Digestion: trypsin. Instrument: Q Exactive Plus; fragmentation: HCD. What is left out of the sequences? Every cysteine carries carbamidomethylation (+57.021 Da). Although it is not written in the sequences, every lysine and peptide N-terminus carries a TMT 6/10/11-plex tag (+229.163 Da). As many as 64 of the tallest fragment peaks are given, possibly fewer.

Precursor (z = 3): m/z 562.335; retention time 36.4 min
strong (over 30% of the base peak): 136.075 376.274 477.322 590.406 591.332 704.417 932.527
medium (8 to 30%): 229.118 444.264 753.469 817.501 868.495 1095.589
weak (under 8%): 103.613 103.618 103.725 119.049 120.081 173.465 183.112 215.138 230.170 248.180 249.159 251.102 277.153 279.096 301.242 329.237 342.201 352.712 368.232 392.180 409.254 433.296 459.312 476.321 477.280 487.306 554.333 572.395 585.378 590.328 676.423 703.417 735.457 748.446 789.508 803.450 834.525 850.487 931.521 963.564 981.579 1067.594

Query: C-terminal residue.
Lysine, written K.

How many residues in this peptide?
The peptide has 10 residues.

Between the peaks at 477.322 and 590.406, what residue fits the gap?
With a residue mass of 113.084, leucine or isoleucine (L/I) matches the gap of 113.084.

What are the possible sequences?
VDFLLDYLTK (confidence 99%)

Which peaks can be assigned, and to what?
Imm-F: 120.08
Imm-Y: 136.08
LT internal: 215.14
LD internal: 229.12
tag ion: 230.17
YL-CO internal: 249.16
DY-CO internal: 251.10
YL internal: 277.15
DY internal: 279.10
a1: 301.24
b1: 329.24
LLD internal: 342.20
y4-H2O(2+): 368.23
y1: 376.27
LDY internal: 392.18
b2: 444.26
y2-H2O: 459.31
y2: 477.32
y3-H2O: 572.40
y3: 590.41
b3: 591.33
a4: 676.42
b4: 704.42
y4-H2O: 735.46
y4: 753.47
a5: 789.51
b5: 817.50
y5-H2O: 850.49
y5: 868.50
b6: 932.53
y6-H2O: 963.56
y6: 981.58
a7: 1067.59
b7: 1095.59

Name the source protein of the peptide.
Anaphase-promoting complex subunit 4 (CTHT_0026320, G0S6I3, Chaetomium thermophilum), residues 427 to 436.

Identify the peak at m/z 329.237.
That's b1 at m/z 329.237, in other words the first residue (V), charge 1+.